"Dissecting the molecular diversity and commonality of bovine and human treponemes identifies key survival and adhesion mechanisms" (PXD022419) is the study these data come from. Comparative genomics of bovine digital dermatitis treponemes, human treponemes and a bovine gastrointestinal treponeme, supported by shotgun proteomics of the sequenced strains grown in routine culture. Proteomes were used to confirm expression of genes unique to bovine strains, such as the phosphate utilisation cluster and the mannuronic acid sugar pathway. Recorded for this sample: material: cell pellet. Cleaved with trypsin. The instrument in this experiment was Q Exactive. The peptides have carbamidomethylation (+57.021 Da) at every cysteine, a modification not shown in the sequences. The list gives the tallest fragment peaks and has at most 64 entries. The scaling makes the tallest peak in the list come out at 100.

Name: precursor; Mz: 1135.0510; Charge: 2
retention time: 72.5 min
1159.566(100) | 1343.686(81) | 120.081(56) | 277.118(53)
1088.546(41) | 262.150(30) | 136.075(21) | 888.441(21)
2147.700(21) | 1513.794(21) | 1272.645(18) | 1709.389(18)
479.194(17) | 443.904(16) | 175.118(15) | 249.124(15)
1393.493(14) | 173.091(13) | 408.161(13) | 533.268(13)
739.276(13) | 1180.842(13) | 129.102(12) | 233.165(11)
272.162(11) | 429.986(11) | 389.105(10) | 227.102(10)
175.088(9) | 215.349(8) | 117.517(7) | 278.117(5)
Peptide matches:
#1 FEMAYNGIAIAAENLQAAESR, almost certain, 99%
Mods: none
Formula: C98H153N27O33S
Monoisotopic mass: 2268.0845 Da
Error: +1.3 ppm
Explained intensity: 68%
Bond coverage: 11 of 20
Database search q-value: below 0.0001
Protein: Flagellin (flaB, A0A0B7GXE1)
Position in protein: 223-243
Peak assignments:
m/z 1159.566: y11
m/z 1343.686: y13
m/z 120.081: imm(F)
m/z 277.118: b2
m/z 262.150: y2
m/z 136.075: imm(Y)
m/z 888.441: y8
m/z 1513.794: y15
m/z 1272.645: y12
m/z 479.194: b4
m/z 175.118: y1
m/z 249.124: a2
m/z 408.161: b3
m/z 533.268: y5
m/z 739.276: b6-NH3